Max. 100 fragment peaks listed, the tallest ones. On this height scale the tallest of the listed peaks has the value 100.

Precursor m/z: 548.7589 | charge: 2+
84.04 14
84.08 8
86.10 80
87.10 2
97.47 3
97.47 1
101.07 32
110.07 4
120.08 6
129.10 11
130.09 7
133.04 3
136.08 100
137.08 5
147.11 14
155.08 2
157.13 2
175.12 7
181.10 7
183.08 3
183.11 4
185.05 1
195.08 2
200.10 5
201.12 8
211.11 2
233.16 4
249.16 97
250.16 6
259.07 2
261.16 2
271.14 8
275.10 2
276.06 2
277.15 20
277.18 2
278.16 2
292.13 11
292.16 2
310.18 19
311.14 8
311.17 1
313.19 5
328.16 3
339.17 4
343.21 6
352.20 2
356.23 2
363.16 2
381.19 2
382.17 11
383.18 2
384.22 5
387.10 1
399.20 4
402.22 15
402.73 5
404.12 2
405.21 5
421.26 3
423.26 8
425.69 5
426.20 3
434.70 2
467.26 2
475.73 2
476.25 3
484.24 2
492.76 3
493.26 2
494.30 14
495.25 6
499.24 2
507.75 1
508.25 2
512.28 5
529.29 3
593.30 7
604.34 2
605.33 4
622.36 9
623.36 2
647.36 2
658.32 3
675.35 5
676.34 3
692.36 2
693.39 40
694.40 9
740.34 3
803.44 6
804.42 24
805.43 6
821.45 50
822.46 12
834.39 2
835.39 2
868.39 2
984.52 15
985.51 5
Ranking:
* [+42.0106]-SFGC[+57.0215]KAEQK [confident]
PTMs: acetylation on the N-terminus and carbamidomethylation on C4; Elemental formula: C46H73N13O16S; Calculated mass: 1095.5019 Da; Precursor mass error: +1.2 ppm; Order taken from the database: S1-F2
Labelled peaks: 120.08 = Imm-F, 129.10 = y1-H2O, 147.11 = y1, 249.16 = a2, 275.10 = y2, 277.15 = b2, 382.17 = y6++, 476.25 = b4-H2O, 494.30 = b4, 604.34 = b5-H2O, 605.33 = b5-NH3, 622.36 = b5, 623.36 = b5 M+1, 675.35 = b6-H2O, 693.39 = b6, 694.40 = b6 M+1, 803.44 = y7-NH3, 804.42 = b7-H2O, 822.46 = b7

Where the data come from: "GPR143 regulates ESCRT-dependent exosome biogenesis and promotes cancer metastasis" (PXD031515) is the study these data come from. Source species: Homo sapiens. Instrument of acquisition: Q Exactive. Expect fragment mass errors of up to 0.5 m/z.